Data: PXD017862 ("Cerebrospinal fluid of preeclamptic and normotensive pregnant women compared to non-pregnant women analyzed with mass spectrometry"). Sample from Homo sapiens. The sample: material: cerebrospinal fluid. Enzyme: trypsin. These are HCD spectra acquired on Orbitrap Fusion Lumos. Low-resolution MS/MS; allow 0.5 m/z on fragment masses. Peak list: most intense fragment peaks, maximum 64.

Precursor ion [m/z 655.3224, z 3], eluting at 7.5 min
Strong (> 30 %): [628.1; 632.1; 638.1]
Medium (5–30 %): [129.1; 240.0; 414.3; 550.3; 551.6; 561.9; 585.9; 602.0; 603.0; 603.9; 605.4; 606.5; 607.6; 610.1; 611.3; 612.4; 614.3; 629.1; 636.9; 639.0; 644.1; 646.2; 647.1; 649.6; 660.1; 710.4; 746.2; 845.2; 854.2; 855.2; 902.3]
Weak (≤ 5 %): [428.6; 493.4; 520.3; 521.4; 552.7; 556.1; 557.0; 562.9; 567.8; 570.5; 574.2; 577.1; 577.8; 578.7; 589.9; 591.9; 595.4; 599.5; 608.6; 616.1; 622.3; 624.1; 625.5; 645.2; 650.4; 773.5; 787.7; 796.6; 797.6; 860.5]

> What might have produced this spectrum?
EKDTATLNCQSSGSKPAAR
Certainty: 0.99
Alternative assignments: none

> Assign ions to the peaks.
414.3 -> y4+, 606.5 -> y18-H2O+++, 628.1 -> b6-H2O+, 629.1 -> b6-H2O+ isotope, 649.6 -> precursor-H2O+++, 710.4 -> y14++, 773.5 -> y8+, 854.2 -> y17++, 860.5 -> y9+